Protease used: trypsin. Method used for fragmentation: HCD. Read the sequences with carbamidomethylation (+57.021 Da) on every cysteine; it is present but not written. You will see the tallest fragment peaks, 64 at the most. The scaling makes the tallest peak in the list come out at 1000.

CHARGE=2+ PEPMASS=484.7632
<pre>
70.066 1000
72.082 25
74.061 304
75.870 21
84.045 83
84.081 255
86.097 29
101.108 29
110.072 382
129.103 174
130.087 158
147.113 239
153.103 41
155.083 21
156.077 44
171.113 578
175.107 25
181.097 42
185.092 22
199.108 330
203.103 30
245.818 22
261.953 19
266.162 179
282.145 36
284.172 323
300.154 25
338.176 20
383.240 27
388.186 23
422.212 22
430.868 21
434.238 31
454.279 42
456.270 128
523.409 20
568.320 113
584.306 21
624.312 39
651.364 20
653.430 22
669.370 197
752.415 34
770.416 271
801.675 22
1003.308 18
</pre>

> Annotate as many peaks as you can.
y1 147.113, y2 284.172, y3 383.240, y4 454.279, y5 568.320, y6 669.370, y7 770.416, y8++ 434.238, b2 199.108, b3 300.154, y1-H2O 129.103, y1-NH3 130.087, y2-H2O 266.162, y6-H2O 651.364, b2-H2O 181.097, b3-H2O 282.145, a1 74.061, a2 171.113, internal-TT-CO 175.107, internal-TT-H2O 185.092, internal-TT 203.103, internal-TTNA 388.186, internal-NAVH 422.212, internal-PTTNAV 584.306, imm(P) 70.066, imm(V) 72.082, imm(K-NH3) 84.081, imm(K) 101.108, imm(H) 110.072

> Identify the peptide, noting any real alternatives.
TPTTNAVHK [0.99]

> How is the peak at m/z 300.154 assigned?
m/z 300.154 is identified as b3, representing the first 3 residues (TPT), charge 1+.